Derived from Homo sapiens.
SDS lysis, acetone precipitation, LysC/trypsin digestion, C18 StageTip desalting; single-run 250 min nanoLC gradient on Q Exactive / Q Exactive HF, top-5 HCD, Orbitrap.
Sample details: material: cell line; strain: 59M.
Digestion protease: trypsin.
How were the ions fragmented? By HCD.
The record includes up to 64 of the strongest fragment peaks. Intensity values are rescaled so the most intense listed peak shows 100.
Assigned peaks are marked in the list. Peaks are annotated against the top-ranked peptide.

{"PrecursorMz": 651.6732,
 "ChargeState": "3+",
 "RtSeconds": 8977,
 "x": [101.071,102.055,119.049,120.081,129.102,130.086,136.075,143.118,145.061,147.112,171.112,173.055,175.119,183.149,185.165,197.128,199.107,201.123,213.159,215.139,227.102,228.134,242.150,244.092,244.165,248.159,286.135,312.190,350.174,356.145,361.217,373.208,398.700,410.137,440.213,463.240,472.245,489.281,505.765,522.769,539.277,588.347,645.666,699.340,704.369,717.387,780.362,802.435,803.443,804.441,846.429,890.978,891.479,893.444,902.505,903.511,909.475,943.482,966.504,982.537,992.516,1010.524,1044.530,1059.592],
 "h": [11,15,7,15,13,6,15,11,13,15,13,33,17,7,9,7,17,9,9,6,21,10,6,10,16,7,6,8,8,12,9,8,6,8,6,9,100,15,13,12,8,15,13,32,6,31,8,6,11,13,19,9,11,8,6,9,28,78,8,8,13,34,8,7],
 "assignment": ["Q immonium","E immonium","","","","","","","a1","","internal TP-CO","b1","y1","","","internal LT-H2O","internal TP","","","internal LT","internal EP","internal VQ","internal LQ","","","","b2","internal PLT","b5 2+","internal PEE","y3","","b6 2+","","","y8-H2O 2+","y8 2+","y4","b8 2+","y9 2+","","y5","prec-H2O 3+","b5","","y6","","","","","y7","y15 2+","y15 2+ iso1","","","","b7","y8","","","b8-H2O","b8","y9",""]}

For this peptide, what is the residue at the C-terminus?
Arginine, i.e. R.

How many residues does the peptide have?
Peptide length = 16 residues.

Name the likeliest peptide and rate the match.
[Carbamyl]-ELQREPLTPEEVQSVR
Posterior probability: 0.99

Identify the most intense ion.
The signal at m/z 472.245 corresponds to y8 2+, namely the last 8 residues (PEEVQSVR), charge 2+.